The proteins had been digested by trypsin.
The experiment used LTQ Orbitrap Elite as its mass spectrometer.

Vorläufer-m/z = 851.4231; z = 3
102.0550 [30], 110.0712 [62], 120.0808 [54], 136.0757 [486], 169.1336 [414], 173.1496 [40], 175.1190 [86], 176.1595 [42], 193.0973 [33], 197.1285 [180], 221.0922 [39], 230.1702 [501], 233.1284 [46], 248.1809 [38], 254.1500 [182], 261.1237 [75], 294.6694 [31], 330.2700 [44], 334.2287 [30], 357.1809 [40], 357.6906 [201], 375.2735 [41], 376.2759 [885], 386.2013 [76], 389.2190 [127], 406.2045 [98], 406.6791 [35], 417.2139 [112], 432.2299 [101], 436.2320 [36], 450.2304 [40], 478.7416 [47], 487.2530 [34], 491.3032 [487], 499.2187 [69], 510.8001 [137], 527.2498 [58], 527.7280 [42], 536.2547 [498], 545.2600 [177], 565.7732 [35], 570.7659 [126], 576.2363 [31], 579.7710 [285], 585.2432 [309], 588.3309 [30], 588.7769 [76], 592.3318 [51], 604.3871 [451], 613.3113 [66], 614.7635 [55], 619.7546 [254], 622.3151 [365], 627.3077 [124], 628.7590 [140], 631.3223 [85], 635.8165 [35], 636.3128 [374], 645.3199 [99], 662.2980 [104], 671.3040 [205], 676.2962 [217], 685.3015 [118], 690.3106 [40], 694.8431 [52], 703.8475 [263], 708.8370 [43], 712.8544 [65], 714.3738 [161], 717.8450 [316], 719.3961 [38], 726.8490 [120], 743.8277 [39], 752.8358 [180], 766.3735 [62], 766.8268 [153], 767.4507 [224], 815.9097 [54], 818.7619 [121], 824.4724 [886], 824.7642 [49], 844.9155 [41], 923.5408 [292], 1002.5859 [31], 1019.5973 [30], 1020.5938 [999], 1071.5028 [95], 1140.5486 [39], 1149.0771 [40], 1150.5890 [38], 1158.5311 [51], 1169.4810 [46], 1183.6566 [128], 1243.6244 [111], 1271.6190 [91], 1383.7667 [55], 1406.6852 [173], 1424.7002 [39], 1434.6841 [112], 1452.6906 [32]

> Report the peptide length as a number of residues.
Number of residues: 19.

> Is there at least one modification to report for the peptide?
Yes, record a TMT 6/10/11-plex tag on the N-terminus, phosphorylation on S5 and a TMT 6/10/11-plex tag on K19.

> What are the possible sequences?
(tmt)-SDRGS(ph)GQGDSLYPVGYLDK(tmt)
How sure: firm, 99%
Other possibilities: n/a

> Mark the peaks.
imm Y 136.0757; int. PV-CO 169.1336; int. GY-CO 193.0973; int. PV 197.1285; int. GY 221.0922; whole tag 230.1702; int. YP-CO 233.1284; int. PVG 254.1500; int. YP 261.1237; b3++ 294.6694; b5-H3PO4++ 357.6906; y1 376.2759; b6-H3PO4++ 386.2013; b5++ 406.6791; int. YPVG 417.2139; b2 432.2299; b7-H3PO4++ 450.2304; b8-H3PO4++ 478.7416; y2 491.3032; b7++ 499.2187; y7++ 510.8001; b8++ 527.7280; b9-H3PO4++ 536.2547; b9-H2O++ 576.2363; b10-H3PO4++ 579.7710; b9++ 585.2432; b3 588.3309; y8++ 592.3318; y3 604.3871; b10-H2O++ 619.7546; b10++ 628.7590; b11-H3PO4++ 636.3128; int. PVGYLD 645.3199; b11-H2O++ 676.2962; b11++ 685.3015; b5-H3PO4 714.3738; b12-H3PO4++ 717.8450; b13-H3PO4++ 766.3735; b12++ 766.8268; y4 767.4507; b14-H3PO4++ 815.9097; parent-H3PO4+++ 818.7619; y5 824.4724; y6 923.5408; y7-H2O 1002.5859; y7 1020.5938; b9-H3PO4 1071.5028; b10-H3PO4 1158.5311; b9 1169.4810; y8 1183.6566; b11-H3PO4 1271.6190; y10 1383.7667; b12-H3PO4 1434.6841

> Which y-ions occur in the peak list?
y1, y2, y3, y4, y5, y6, y7, y8 and y10.

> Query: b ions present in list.
b2, b3, b5, b7, b8, b9, b10, b11 and b12.

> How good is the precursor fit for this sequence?
The computed m/z is 851.4193; the error is therefore +4.4 ppm.